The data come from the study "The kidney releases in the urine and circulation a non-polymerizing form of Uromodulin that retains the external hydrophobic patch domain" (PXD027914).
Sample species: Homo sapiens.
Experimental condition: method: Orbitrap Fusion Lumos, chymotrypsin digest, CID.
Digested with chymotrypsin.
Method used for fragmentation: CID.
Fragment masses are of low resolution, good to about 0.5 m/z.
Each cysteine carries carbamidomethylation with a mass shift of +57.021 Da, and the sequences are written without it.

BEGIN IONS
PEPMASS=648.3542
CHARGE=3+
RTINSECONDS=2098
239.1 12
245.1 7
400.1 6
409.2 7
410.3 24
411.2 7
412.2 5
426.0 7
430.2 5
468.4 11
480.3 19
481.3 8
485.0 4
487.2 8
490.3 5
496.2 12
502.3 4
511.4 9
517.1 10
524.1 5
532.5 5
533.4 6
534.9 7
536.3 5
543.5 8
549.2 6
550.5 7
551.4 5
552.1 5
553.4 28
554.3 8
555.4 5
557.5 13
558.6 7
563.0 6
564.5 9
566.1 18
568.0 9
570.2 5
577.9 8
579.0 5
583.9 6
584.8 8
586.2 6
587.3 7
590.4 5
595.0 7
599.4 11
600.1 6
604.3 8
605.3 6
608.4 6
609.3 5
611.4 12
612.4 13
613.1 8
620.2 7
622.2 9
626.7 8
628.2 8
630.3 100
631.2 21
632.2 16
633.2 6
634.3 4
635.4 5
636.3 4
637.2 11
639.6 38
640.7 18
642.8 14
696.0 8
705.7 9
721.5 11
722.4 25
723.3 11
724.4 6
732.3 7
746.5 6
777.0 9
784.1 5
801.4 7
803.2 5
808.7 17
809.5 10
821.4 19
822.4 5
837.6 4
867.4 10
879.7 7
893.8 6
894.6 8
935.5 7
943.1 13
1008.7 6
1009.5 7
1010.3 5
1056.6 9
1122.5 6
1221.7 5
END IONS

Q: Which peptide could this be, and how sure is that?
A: RPSLVPASAENVNKARSF, 99%

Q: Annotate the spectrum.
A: 409.2 is y3; 468.4 is y8^2; 480.3 is y4; 481.3 is y4 M+1; 536.3 is b5-17; 553.4 is b5; 554.3 is b5 M+1; 608.4 is y5; 611.4 is b12^2; 696.0 is y13^2; 721.5 is b7; 722.4 is y6; 723.3 is y6 M+1; 821.4 is y7; 822.4 is y7 M+1; 879.7 is b9; 935.5 is y8; 1008.7 is b10; 1221.7 is b12